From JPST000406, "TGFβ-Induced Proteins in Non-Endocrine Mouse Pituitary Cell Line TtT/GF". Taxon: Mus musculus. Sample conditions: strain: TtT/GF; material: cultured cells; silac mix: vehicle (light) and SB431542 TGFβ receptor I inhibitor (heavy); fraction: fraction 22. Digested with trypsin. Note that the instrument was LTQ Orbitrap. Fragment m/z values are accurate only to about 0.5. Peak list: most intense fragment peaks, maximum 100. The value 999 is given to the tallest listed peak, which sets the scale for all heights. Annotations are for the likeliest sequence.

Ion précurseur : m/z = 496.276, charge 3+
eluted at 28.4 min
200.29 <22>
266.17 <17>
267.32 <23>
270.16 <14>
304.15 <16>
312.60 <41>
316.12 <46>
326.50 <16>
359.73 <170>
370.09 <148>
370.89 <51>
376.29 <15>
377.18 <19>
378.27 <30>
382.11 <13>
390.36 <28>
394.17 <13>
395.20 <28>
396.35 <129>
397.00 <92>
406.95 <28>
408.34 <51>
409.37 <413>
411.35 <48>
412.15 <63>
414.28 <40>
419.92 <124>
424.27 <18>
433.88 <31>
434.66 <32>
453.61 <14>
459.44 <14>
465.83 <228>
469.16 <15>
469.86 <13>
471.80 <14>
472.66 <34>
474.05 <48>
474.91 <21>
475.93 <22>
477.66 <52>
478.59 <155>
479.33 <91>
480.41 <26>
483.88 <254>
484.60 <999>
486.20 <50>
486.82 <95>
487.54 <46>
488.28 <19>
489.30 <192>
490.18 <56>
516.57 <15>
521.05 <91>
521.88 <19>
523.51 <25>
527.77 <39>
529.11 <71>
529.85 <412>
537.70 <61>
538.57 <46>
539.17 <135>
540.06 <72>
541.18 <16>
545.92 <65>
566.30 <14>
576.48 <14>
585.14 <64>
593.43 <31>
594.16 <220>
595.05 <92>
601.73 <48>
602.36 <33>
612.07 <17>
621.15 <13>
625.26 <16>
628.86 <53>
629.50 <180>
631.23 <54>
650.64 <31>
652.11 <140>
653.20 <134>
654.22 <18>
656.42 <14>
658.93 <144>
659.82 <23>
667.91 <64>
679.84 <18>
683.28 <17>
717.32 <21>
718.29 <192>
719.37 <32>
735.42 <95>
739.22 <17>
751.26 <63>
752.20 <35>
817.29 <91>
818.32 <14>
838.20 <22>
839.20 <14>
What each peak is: 395.20 = y3 +QNK(+6.02), 631.23 = y5 +HV, 718.29 = y6 +S, 359.73 = y6(2+), 817.29 = y7 +V, 409.37 = y7(2+), 465.83 = y8(2+) +I, 529.85 = y9(2+) +Q, 594.16 = y10(2+) +Q, 396.35 = y10(3+), 629.50 = y11(2+) +A, 521.05 = y9-H2O(2+), 539.17 = b5-H2O, 658.93 = b12-H2O(2+), 419.92 = b8-H2O(2+) or y11(3+), 719.37 = y6 13C, 818.32 = y7 13C
Candidate: QTAQQIVSHVQNK(+6.02) (very strong)
Modified residues: a heavy SILAC label on K13; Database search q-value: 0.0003; Organism: Mus musculus; Neutral mass: 1485.806 Da